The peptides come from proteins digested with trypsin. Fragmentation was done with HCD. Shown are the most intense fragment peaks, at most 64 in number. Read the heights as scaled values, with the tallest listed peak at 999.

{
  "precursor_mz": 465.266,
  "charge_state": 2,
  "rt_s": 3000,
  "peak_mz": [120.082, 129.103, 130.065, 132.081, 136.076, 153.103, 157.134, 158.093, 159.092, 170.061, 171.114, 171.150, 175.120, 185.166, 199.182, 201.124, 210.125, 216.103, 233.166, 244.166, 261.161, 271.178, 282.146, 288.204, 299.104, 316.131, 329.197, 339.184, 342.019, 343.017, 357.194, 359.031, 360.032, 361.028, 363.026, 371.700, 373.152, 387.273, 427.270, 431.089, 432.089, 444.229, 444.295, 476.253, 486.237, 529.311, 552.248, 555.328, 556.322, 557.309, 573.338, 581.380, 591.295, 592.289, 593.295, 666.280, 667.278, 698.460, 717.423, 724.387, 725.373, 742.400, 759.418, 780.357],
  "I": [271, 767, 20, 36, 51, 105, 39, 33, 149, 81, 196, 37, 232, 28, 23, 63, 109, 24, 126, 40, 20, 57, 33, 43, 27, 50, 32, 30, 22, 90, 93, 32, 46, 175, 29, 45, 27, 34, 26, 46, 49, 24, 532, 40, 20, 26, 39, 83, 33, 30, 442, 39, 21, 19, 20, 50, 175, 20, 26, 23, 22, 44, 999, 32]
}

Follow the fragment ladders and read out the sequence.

A neutral mass of 928.517 Da follows from the precursor at m/z 465.266 with charge 2+.

y series read C-terminus first; origin at water plus a proton (19.018):
y1 175.120: +156.102 = R
y2 288.204: +113.084 = L/I
y3 387.273: +99.069 = V
y4 444.295: +57.022 = G
y5 573.338: +129.043 = E
y6 759.418: +186.080 = W
From the last y ion to the whole peptide (MH+): 170.11 = a gap consistent with A + V, or G + L/I

We read the b series from the N-terminus, starting from a proton (1.007):
b ion 171.114: +170.107 = a gap consistent with A + V, or G + L/I
b ion 357.194: +186.080 = W
b ion 486.237: +129.043 = E

Combined: [170.107]WEGVLR. These steps give only the mass of each gap. Mass does not tell L from I, so L stands for either.

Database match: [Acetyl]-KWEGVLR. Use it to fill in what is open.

[Acetyl]-K weighs 170.106, for the gap of 170.107.
The whole peptide comes to 928.513 Da, against 928.517 measured.

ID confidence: 0.99
Ion assignments:
y1+: 175.120
y2+: 288.204
y3+: 387.273
y4+: 444.295
y5+: 573.338
y6+: 759.418
b1+: 171.114
b2+: 357.194
b3+: 486.237
y1-NH3+: 158.093
y2-NH3+: 271.178
y4-NH3+: 427.270
y5-H2O+: 555.328
y6-NH3++: 371.700
b2-H2O+: 339.184
a2+: 329.197
WE internal: 316.131
WEG internal: 373.152
W immonium: 159.092